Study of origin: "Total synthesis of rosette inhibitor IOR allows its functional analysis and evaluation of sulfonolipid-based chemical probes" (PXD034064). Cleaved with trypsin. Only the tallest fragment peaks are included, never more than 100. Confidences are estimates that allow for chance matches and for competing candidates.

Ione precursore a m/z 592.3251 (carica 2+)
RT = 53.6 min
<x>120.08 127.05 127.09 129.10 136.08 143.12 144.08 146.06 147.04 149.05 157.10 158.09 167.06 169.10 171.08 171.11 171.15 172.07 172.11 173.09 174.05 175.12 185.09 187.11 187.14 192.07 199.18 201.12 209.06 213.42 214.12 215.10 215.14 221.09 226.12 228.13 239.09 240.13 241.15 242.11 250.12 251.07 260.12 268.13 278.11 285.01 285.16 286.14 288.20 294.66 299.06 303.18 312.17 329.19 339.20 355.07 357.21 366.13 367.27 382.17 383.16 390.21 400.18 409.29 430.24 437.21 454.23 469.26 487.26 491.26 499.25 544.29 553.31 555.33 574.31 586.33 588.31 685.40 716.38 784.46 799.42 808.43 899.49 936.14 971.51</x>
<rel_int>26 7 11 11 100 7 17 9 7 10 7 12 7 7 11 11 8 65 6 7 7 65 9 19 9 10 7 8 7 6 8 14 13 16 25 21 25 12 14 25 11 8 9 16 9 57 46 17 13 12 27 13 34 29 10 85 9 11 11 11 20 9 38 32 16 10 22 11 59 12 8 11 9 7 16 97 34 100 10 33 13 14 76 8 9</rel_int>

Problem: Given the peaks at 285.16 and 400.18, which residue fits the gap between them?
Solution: The gap equals 115.02 and corresponds to aspartate (D), which has a residue mass of 115.03.

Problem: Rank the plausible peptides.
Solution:
* NGLDVVVGTPGR, probability 0.99

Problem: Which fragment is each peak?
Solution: VG-CO internal 129.10; GL-CO internal 143.12; a_2 144.08; VG internal 157.10; y_1-NH3 158.09; GL internal 171.11; b_2 172.07; y_1 175.12; DV-CO internal 187.11; DV internal 215.10; b_3-NH3 268.13; b_3 285.16; GLD internal 286.14; y_3-NH3 312.17; y_3 329.19; VVGT internal 357.21; b_4-H2O 382.17; b_4-NH3 383.16; b_4 400.18; y_4 430.24; y_5-H2O 469.26; y_5 487.26; b_5 499.25; y_6 586.33; y_7 685.40; y_8 784.46; y_9 899.49

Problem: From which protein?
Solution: RNA helicase (PTSG_07169, F2UE95, Salpingoeca rosetta), residues 236 to 247.

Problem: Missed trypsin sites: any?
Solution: None present.

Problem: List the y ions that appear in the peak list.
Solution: y1, y3, y4, y5, y6, y7, y8 and y9.